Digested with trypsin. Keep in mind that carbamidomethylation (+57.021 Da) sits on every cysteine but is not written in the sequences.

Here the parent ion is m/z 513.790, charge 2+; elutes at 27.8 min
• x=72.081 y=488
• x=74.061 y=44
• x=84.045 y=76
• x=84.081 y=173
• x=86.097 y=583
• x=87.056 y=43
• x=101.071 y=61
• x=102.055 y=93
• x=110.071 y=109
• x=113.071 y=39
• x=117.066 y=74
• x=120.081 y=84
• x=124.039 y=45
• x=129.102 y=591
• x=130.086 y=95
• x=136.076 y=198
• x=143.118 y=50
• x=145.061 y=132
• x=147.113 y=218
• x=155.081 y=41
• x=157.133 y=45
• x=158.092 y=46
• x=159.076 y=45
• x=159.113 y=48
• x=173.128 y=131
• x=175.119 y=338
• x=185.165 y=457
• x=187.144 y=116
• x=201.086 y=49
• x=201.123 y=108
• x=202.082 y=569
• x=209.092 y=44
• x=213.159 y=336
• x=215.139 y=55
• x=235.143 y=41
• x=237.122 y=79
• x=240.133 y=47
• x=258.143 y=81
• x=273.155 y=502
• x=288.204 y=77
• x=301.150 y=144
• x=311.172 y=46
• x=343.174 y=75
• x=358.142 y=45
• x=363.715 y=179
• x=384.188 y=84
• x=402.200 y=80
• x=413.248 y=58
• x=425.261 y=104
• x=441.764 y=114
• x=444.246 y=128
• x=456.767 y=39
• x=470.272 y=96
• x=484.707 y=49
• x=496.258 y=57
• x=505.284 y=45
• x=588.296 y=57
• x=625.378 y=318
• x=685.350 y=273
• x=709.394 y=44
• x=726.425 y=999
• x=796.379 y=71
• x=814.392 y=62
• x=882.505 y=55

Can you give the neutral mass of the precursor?
A neutral mass of 1025.565 Da follows from (m/z − 1.00728) × 2.

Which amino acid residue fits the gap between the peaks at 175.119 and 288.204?
The step is 113.085; leucine or isoleucine (L/I) has residue mass 113.084 and matches it.

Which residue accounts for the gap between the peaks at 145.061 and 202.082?
Here the gap is 57.021, a match for glycine (G) with its residue mass of 57.021.

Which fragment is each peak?
y1 +R = 175.12, y2 +L = 288.20, y3 +H = 425.26, y5 +IS = 625.38, y6 +T = 726.43, y6++ = 363.72, y7++ +V = 413.25, y8 +G = 882.51, y8++ = 441.76, y9++ +G = 470.27, b2 +SG = 145.06, b3 +G = 202.08, b4 +V = 301.15, b5 +T = 402.20, y1-NH3 = 158.09, y6-NH3 = 709.39, b5-H2O = 384.19, a2 = 117.07, a4 = 273.16, internal-VT-CO = 173.13, internal-TI-CO = 187.14, internal-VT = 201.12, internal-TI = 215.14, internal-GVT-H2O = 240.13, internal-GVT = 258.14, imm. V = 72.08, imm. T = 74.06, imm. L/I = 86.10, imm. H = 110.07

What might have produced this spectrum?
SGGVTISHLR
Confidence: firm, 99%
Runners-up: none